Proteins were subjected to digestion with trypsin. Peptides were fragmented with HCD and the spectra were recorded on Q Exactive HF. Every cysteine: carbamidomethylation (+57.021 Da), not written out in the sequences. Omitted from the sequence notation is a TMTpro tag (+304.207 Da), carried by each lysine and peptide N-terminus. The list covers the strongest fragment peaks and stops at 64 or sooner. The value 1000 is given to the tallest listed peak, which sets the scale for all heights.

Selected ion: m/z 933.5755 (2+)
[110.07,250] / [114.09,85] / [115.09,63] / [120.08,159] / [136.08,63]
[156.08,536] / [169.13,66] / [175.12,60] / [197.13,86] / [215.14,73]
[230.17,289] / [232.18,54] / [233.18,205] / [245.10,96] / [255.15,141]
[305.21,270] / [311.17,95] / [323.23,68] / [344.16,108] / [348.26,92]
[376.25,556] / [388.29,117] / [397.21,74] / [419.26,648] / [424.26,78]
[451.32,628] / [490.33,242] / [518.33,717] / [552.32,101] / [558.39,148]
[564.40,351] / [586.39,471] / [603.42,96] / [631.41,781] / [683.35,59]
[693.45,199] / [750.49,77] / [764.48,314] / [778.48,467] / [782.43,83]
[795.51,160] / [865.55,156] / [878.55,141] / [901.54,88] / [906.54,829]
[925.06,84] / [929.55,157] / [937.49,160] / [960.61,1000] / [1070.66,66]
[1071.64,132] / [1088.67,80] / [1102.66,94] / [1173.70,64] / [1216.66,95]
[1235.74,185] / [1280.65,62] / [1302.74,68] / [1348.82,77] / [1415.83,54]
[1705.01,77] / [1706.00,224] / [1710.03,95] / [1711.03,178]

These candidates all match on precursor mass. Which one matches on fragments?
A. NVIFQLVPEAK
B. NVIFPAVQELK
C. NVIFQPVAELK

C

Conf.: 99%
Peak labels:
m/z 120.08: immonium F
m/z 169.13: int PV-CO
m/z 197.13: int PV
m/z 305.21: cleaved tag
m/z 397.21: int PVAE
m/z 419.26: b1+
m/z 451.32: y1+
m/z 490.33: a2+
m/z 518.33: b2+
m/z 564.40: y2+
m/z 603.42: a3+
m/z 631.41: b3+
m/z 693.45: y3+
m/z 750.49: a4+
m/z 764.48: y4+
m/z 778.48: b4+
m/z 878.55: a5+
m/z 906.54: b5+
m/z 925.06: precursor-NH3++
m/z 960.61: y6+
m/z 1070.66: y7-H2O+
m/z 1071.64: y7-NH3+
m/z 1088.67: y7+
m/z 1102.66: b7+
m/z 1173.70: b8+
m/z 1235.74: y8+
m/z 1302.74: b9+
m/z 1348.82: y9+
m/z 1415.83: b10+